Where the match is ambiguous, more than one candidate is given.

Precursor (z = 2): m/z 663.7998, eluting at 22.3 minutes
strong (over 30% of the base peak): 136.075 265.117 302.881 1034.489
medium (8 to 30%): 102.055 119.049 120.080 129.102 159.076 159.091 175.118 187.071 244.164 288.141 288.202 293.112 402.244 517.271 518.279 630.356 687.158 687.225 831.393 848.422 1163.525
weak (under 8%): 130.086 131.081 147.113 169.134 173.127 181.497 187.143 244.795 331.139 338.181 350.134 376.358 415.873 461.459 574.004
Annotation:
mz,ion
175.118,y1 +R
288.202,y2 +L
402.244,y3 +N
517.271,y4 +D
630.356,y5 +L
848.422,y6 +W[Dioxidation]
1034.489,y8 +GE
1163.525,y9 +E
293.112,b2 +YE
350.134,b3 +G
831.393,y6-NH3
265.117,a2
159.076,int EG-CO
187.071,int EG
102.055,imm. E
136.075,imm. Y
159.091,imm. W
Proposed sequence: YEGEW[Dioxidation]LDNLR
Probability: 0.90
Monoisotopic mass: 1325.5888 Da; Matched intensity: 61%; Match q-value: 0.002; Protein: Junctophilin-2 (Jph2, Q9ET78); Residues: 308-317; Neutral mass: 1325.585 Da; Order not fixed by the main ion series: none

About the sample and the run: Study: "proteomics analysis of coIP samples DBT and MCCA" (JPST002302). This sample is of Mus musculus origin. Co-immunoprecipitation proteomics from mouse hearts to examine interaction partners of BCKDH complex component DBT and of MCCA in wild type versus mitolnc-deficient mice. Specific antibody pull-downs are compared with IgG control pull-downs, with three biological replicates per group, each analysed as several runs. The digesting enzyme was trypsin. For these measurements the instrument was Q Exactive and fragmentation was done by HCD.